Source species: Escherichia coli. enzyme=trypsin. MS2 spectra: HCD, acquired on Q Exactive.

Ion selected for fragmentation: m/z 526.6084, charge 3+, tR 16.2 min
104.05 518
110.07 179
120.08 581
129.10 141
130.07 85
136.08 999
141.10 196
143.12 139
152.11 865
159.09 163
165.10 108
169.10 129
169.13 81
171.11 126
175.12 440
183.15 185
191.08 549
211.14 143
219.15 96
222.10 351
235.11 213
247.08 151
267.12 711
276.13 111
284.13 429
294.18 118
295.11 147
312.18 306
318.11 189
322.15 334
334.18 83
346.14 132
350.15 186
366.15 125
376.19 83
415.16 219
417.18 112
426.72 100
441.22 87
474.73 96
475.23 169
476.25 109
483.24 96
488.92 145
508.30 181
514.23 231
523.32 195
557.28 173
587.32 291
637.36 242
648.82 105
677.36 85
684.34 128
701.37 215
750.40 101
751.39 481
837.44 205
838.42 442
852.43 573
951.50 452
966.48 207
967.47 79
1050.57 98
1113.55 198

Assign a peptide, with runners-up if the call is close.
{"LPADMVVTNEK[+68.0262]HR": "99%"}

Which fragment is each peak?
852.43 y6, 104.05 imm(M), 751.39 y5, 951.50 y7, 175.12 y1, 284.13 PAD internal, 312.18 y2, 514.23 PADMV internal, 415.16 PADM internal, 318.11 ADM internal, 183.15 a2, 508.30 y3, 110.07 imm(H), 488.92 y12(3+), 211.14 b2, 346.14 DMV internal, 684.34 y11(2+), 417.18 ADMV internal, 476.25 y7(2+), 648.82 y10(2+), 426.72 y6(2+), 1050.57 y8, 376.19 y5(2+)